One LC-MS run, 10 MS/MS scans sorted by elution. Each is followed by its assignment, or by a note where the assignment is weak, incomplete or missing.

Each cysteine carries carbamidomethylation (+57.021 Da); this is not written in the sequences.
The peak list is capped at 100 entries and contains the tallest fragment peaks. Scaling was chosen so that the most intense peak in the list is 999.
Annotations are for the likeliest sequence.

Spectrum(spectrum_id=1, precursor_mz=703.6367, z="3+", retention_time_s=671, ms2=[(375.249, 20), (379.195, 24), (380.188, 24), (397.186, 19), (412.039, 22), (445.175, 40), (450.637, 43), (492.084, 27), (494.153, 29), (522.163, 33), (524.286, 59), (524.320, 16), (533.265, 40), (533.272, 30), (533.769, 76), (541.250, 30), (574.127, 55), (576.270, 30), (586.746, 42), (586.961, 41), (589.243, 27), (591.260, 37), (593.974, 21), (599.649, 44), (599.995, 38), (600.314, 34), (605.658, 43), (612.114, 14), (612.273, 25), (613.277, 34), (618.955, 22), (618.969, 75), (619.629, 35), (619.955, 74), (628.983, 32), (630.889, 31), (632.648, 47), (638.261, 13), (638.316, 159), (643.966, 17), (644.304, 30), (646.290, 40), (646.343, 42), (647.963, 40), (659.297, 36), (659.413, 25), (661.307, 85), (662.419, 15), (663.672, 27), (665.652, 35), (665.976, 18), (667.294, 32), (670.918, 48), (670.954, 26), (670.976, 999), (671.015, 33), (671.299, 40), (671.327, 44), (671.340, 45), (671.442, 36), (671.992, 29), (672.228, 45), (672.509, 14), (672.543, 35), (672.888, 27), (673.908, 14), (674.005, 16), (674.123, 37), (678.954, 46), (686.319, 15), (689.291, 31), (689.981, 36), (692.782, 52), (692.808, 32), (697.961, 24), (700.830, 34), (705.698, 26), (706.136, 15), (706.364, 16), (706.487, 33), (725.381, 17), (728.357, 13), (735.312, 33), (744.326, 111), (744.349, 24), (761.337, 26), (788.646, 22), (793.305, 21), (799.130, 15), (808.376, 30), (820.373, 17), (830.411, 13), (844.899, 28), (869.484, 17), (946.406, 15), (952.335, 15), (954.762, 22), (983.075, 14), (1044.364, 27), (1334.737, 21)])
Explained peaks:
541.250  y4
533.265  y9^2+
667.294  y11^2+
744.326  y13^2+
808.376  y14^2+
1044.364  b10
692.782  b13^2+
735.312  y13-H2O^2+
830.411  y16-H3PO4^2+
524.286  b6-H3PO4
946.406  b10-H3PO4
670.976  prec-H3PO4^3+
697.961  prec-NH3^3+
Interpretation: SS[+79.9663]PAAKPGST[+79.9663]PSRPSS[+79.9663]AKR [less likely]; else SS[+79.9663]PAAKPGS[+79.9663]TPSRPSS[+79.9663]AKR [less likely]; else S[+79.9663]SPAAKPGST[+79.9663]PSRPSS[+79.9663]AKR [less likely]; else S[+79.9663]SPAAKPGS[+79.9663]TPSRPSS[+79.9663]AKR [less likely]
The peaks do not settle the modification site.
Measured neutral mass: 2107.888 Da

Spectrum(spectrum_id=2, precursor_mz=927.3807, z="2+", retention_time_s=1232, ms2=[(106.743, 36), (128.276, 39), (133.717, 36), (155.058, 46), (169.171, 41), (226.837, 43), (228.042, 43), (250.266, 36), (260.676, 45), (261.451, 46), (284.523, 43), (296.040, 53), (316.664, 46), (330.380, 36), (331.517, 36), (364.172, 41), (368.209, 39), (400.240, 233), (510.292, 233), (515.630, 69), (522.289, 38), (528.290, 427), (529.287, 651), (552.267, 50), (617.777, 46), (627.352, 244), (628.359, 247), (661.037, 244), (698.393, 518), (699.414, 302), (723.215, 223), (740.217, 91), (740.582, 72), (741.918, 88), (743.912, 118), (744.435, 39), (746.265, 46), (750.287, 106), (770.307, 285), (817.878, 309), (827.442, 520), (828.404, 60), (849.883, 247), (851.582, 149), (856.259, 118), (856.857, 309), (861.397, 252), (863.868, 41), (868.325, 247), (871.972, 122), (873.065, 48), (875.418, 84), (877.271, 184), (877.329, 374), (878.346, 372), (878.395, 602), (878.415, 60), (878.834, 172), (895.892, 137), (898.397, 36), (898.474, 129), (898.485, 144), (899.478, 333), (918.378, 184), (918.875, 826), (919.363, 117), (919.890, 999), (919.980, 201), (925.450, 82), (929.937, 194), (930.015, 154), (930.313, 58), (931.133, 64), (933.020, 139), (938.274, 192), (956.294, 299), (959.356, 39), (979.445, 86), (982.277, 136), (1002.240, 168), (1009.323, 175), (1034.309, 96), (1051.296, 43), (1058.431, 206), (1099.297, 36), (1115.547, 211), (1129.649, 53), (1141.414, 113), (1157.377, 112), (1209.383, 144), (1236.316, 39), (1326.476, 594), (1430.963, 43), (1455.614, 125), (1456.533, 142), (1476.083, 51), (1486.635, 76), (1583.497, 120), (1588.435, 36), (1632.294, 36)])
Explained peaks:
528.290  y4
627.352  y5
698.393  y6
827.442  y7
898.474  y8
740.217  b7
956.294  b9
1326.476  b13
849.883  y16-H3PO4^2+
938.274  b9-H2O
1009.323  b10-H2O
1209.383  b12-H2O
878.395  prec-H3PO4^2+
918.378  prec-H2O^2+
918.875  prec-NH3^2+
Interpretation: GVDDGT[+79.9663]DSEAEAVQQPR [less likely]
Measured neutral mass: 1852.747 Da

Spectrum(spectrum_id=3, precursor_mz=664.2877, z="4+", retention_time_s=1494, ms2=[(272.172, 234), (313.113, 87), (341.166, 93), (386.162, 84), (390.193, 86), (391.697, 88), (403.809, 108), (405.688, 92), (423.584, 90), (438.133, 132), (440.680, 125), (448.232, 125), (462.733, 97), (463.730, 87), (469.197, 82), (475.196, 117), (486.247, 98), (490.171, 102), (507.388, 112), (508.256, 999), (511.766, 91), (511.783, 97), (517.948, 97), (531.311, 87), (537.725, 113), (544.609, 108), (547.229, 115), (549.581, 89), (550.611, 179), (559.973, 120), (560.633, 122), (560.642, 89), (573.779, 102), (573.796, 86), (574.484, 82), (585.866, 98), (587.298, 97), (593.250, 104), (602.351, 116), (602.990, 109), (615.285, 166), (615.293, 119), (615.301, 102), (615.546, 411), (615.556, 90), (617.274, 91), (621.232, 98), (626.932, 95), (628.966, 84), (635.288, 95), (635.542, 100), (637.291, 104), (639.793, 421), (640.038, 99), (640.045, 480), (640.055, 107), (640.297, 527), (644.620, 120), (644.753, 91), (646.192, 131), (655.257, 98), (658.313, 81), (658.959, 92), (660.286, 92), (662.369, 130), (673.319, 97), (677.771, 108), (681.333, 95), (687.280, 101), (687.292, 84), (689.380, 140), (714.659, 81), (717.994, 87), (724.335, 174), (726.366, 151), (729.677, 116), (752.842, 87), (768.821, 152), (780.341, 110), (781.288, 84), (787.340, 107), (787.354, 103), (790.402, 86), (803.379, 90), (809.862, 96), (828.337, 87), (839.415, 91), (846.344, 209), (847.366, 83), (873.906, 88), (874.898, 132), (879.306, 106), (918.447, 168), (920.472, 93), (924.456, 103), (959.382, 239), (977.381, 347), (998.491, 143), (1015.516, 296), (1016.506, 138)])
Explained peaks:
272.172  y2
655.257  y5
681.333  b7
341.166  b7^2+
405.688  b8^2+
511.766  b10^2+
781.288  y7-H3PO4
440.680  y8-H3PO4^2+
873.906  y15-H3PO4^2+
639.793  prec-H3PO4^4+
640.045  prec-H3PO4^4+ M+1
640.297  prec-H3PO4^4+ M+2
Interpretation: AKTDHGAEIVYKS[+79.9663]PVVS[+79.9663]GDTS[+79.9663]PR [less likely]
Measured neutral mass: 2653.122 Da

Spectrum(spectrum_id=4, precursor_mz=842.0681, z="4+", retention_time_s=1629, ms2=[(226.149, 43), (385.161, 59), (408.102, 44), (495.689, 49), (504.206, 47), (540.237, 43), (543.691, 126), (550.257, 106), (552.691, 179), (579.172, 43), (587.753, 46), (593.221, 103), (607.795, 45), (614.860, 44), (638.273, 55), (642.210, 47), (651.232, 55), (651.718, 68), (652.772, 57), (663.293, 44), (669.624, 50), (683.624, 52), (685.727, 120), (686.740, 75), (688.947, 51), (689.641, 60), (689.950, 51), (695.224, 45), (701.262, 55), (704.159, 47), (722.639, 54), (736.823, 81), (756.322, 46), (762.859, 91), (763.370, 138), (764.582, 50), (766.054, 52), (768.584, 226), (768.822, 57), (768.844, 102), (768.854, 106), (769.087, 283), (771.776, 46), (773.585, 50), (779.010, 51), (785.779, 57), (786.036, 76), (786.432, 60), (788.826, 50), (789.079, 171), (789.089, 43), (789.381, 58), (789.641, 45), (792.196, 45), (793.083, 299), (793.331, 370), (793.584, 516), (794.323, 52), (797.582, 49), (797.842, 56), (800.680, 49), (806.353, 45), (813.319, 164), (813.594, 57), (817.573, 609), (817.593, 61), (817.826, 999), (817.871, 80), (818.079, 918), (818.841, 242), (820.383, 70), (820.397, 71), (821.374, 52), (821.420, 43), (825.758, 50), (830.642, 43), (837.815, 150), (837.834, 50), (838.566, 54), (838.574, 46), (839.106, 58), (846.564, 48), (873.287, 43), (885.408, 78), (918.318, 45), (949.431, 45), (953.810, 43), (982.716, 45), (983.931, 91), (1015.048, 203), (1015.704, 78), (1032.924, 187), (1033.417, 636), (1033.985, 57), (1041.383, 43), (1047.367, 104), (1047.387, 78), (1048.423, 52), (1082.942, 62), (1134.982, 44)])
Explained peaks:
607.795  y10^2+
762.859  y12^2+
820.383  y13^2+
949.431  y15^2+
1032.924  y16^2+
688.947  y16^3+
1047.367  y24^3+
785.779  y24^4+
638.273  b5
983.931  y16-H3PO4^2+
552.691  b9-H3PO4^2+
642.210  b10-H2O^2+
685.727  b11-H3PO4^2+
953.810  b15-H3PO4^2+
817.573  prec-H3PO4^4+
837.815  prec-NH3^4+
786.036  y24^4+ M+1
817.826  prec-H3PO4^4+ M+1
818.079  prec-H3PO4^4+ M+2
Interpretation: KPHDCES[+79.9663]S[+79.9663]TVS[+79.9663]EEDYFSSHRDELQSR [about even]; else KPHDCES[+79.9663]ST[+79.9663]VS[+79.9663]EEDYFSSHRDELQSR [less likely]; else KPHDCESS[+79.9663]T[+79.9663]VS[+79.9663]EEDYFSSHRDELQSR [less likely]
The peaks do not settle the modification site.
Measured neutral mass: 3364.243 Da

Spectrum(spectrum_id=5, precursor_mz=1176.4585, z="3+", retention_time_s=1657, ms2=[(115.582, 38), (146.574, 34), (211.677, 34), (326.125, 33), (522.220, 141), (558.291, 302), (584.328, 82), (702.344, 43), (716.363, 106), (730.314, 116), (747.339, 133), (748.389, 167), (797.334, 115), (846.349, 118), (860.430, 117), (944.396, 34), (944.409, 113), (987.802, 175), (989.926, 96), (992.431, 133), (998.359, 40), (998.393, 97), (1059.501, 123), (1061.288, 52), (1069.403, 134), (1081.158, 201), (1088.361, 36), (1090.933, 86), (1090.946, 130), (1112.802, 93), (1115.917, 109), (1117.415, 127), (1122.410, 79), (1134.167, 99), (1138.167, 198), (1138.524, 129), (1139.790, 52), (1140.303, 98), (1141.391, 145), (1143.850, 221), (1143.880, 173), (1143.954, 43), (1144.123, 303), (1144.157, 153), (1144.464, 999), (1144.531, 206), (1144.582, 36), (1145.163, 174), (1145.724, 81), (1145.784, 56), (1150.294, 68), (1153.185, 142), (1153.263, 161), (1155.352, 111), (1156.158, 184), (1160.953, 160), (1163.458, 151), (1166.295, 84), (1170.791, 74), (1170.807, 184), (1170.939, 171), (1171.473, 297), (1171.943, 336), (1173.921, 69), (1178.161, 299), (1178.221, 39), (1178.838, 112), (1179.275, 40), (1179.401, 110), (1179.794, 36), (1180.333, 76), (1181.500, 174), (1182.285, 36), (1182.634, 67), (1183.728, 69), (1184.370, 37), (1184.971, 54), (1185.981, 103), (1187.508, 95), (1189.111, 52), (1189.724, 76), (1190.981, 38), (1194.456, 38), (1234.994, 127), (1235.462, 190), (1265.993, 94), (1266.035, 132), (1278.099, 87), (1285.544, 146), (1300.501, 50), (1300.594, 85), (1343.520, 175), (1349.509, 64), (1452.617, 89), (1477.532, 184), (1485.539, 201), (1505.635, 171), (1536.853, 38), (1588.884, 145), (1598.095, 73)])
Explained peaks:
558.291  y5
716.363  y7
998.393  y9
1069.403  y10
1349.509  y12
1477.532  y13
1122.410  y20^2+
1170.939  y21^2+
730.314  b6
944.409  b8
1187.508  b10
1485.539  b26^2+
1598.095  b28^2+
989.926  y19-H3PO4^2+
1185.981  y22-H3PO4^2+
1170.791  prec-NH3^3+
Interpretation: REESPMDVDQPS[+79.9663]PSAQDTQS[+79.9663]IAS[+79.9663]DGTPQGEK [more likely than not]; else REESPMDVDQPS[+79.9663]PSAQDTQS[+79.9663]IASDGT[+79.9663]PQGEK [less likely]; else REESPMDVDQPS[+79.9663]PS[+79.9663]AQDTQSIAS[+79.9663]DGTPQGEK [less likely]
The peaks do not settle the modification site.
Measured neutral mass: 3526.354 Da

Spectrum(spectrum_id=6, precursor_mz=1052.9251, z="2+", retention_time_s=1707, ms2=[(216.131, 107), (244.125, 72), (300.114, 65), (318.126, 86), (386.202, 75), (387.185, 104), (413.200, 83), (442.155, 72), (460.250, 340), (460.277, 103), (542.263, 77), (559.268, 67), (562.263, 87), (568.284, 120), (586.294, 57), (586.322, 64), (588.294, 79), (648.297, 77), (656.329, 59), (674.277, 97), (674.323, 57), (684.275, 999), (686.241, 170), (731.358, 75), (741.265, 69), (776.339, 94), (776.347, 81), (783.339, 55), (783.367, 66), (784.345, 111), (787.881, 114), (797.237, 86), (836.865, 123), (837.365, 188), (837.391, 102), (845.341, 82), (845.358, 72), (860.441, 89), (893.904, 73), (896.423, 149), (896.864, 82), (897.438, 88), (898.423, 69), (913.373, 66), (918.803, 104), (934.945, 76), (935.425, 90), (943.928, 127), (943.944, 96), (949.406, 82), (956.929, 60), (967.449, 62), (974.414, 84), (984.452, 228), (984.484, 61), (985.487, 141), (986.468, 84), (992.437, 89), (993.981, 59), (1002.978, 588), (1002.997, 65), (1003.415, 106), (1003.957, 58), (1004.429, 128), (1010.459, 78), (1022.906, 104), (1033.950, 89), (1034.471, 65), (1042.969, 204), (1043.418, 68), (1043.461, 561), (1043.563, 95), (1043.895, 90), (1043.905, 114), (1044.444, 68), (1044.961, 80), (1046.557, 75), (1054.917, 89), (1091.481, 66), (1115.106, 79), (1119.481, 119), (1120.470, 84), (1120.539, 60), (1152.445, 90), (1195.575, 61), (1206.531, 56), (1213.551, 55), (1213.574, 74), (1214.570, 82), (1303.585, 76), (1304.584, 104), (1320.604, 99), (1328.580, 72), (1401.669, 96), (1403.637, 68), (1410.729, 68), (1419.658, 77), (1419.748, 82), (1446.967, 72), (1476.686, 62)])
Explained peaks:
562.263  y5
216.131  b2
686.241  b6
386.202  b4-H2O
387.185  b4-NH3
1003.415  prec-H3PO4^2+
1043.418  prec-H2O^2+
1043.905  prec-NH3^2+
Interpretation: KSSTS[+79.9663]DWPTDNQDGWDGK with an M+1 precursor [less likely]; else KSS[+79.9663]TSDWPTDNQDGWDGK with an M+1 precursor [less likely]; else KSST[+79.9663]SDWPTDNQDGWDGK with an M+1 precursor [less likely]; else KS[+79.9663]STSDWPTDNQDGWDGK with an M+1 precursor [less likely]
The peaks do not settle the modification site.
Measured neutral mass: 2103.836 Da (M+1 peak)

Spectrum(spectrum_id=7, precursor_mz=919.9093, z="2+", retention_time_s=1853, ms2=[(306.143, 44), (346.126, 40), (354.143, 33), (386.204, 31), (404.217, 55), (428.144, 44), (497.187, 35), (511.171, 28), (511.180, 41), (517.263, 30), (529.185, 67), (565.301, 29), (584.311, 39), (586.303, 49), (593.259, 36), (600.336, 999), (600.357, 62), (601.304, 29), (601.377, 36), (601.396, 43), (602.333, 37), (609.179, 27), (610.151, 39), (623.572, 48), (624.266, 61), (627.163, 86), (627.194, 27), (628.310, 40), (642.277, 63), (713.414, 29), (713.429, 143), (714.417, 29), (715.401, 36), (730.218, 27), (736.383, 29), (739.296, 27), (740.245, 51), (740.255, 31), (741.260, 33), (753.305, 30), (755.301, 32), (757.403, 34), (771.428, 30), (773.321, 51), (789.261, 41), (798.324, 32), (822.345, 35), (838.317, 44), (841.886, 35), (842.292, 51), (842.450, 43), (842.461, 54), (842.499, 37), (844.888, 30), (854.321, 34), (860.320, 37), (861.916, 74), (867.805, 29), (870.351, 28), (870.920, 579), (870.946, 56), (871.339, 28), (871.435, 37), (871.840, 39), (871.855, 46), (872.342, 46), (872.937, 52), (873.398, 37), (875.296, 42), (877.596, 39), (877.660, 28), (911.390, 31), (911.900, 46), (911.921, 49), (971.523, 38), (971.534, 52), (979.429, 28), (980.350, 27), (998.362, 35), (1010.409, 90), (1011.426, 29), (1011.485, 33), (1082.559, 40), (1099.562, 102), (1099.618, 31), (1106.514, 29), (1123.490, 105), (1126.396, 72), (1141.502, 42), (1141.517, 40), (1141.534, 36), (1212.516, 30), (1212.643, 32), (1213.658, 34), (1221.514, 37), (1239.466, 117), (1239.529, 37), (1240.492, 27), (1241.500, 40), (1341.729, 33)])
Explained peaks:
404.217  y3
600.336  y5
713.414  y6
842.461  y7
1099.562  y9
1212.643  y10
627.163  b5
740.245  b6
1126.396  b9
1239.466  b10
386.204  y3-H2O
529.185  b5-H3PO4
610.151  b5-NH3
642.277  b6-H3PO4
1141.502  b10-H3PO4
870.920  prec-H3PO4^2+
911.390  prec-NH3^2+
911.900  prec-NH3^2+ M+1
Interpretation: ESNS[+79.9663]EIEQEIPVEQK [about even]; else ES[+79.9663]NSEIEQEIPVEQK [less likely]
The peaks do not settle the modification site.
Measured neutral mass: 1837.804 Da

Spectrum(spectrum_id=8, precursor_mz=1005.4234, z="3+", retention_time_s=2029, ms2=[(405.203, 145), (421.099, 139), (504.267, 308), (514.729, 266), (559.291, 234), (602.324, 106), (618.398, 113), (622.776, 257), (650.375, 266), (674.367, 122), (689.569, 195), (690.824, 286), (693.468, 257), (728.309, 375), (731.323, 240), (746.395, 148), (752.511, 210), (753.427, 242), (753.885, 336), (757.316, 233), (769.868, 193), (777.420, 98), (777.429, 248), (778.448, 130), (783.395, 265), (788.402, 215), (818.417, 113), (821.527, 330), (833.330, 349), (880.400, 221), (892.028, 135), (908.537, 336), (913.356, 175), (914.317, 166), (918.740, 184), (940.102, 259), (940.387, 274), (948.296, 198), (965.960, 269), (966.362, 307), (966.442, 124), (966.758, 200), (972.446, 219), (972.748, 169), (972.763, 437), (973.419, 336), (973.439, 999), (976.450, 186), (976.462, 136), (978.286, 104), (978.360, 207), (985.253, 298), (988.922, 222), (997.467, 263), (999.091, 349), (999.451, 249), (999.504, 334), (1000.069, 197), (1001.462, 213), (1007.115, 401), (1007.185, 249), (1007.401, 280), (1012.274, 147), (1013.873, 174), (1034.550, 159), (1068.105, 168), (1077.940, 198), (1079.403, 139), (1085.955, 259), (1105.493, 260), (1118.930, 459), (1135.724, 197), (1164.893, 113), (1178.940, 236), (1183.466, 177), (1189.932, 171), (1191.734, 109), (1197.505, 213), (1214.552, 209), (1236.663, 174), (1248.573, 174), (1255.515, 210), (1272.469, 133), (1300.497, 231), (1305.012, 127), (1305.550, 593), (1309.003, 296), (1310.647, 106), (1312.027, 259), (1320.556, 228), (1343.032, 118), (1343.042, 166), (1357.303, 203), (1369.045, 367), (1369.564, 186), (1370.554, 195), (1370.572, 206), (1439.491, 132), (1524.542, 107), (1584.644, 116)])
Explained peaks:
405.203  y3
504.267  y4
746.395  y6
976.450  y8
1105.493  y9
1272.469  y10
1439.491  y11
1118.930  y19^2+
1369.045  y24^2+
777.420  b7
1255.515  b22^2+
1305.012  b23^2+
1369.564  b24^2+
1189.932  b21-H2O^2+
1320.556  b24-H3PO4^2+
972.446  prec-H3PO4^3+
999.091  prec-H2O^3+
Interpretation: YLVDGTKPNAGSEEIS[+79.9663]S[+79.9663]EDDELVEEK with an M+1 precursor [less likely]; else YLVDGTKPNAGS[+79.9663]EEIS[+79.9663]SEDDELVEEK with an M+1 precursor [less likely]; else YLVDGTKPNAGS[+79.9663]EEISS[+79.9663]EDDELVEEK with an M+1 precursor [less likely]
The peaks do not settle the modification site.
Measured neutral mass: 3013.248 Da (M+1 peak)

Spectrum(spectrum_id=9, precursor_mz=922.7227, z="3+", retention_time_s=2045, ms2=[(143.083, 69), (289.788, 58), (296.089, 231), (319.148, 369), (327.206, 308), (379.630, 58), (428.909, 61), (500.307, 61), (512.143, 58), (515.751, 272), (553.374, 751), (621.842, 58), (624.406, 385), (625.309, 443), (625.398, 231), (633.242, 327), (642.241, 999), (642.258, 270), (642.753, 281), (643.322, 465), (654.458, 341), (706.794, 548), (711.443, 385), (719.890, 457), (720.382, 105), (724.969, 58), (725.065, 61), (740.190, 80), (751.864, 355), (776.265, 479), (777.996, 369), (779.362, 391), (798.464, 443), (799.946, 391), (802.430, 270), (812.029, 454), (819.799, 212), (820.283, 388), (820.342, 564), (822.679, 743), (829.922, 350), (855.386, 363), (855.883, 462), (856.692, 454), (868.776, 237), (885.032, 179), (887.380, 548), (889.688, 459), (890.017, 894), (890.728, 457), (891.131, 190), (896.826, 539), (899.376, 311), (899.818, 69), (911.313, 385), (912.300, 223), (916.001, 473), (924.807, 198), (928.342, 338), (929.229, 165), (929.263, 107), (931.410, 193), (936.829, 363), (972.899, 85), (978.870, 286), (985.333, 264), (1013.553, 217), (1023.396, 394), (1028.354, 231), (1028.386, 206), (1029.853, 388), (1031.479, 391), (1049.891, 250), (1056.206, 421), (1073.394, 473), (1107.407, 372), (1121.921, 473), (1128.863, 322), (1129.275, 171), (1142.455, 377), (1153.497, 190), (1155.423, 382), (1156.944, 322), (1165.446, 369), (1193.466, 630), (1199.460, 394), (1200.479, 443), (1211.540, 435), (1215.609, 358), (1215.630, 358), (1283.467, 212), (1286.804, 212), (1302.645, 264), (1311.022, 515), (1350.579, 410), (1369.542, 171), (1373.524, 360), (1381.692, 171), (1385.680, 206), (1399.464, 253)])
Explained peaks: no ion series assigned
Interpretation: unidentified
Measured neutral mass: 2765.146 Da

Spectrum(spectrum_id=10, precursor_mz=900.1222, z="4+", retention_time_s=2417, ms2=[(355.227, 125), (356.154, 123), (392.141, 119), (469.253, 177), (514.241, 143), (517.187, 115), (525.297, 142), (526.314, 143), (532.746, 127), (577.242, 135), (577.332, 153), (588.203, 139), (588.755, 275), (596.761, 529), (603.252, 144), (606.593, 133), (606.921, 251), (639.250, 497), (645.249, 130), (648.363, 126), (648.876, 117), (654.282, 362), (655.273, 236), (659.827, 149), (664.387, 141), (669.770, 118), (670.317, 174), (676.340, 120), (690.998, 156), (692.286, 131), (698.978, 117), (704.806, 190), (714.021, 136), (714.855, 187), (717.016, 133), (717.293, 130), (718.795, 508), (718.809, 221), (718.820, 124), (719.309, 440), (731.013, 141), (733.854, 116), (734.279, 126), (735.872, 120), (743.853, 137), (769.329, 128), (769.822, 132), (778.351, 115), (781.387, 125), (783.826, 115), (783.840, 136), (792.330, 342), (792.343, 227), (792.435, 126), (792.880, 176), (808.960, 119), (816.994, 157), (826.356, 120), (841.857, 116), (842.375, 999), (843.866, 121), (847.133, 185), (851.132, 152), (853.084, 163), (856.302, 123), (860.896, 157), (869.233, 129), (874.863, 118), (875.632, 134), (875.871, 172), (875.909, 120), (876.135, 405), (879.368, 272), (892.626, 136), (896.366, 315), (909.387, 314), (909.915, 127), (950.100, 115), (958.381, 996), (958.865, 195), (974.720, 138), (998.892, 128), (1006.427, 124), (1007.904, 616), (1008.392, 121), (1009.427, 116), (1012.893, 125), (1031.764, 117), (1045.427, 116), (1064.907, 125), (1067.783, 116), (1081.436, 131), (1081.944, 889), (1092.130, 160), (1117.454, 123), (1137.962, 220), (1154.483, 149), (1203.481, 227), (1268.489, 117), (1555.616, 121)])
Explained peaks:
879.368  y7
1008.392  y8
826.356  y14^2+
958.381  y16^2+
639.250  y16^3+
1007.904  y17^2+
1081.436  y18^2+
1203.481  y20^2+
974.720  y25^3+
676.340  b6
596.761  b11^2+
654.282  b12^2+
718.795  b13^2+
792.330  b14^2+
841.857  b15^2+
781.387  y7-H3PO4
909.387  y16-H3PO4^2+
998.892  y17-H2O^2+
1154.483  y20-H3PO4^2+
783.826  b14-NH3^2+
792.880  b15-H3PO4^2+
875.632  prec-H3PO4^4+
392.141  DEF internal
Interpretation: VKAS[+79.9663]PITNDGEDEFVPS[+79.9663]DGLDKDEYTFS[+79.9663]PGK [less likely]
Measured neutral mass: 3596.460 Da

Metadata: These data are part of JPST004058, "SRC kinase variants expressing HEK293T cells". The biological source of the sample is Homo sapiens. Recorded for this sample: strain: HEK293T; material: cell lysate; extract: TiO2 phosphopeptide enrichment; genotype: GFP only (control). Cleavage enzyme: trypsin.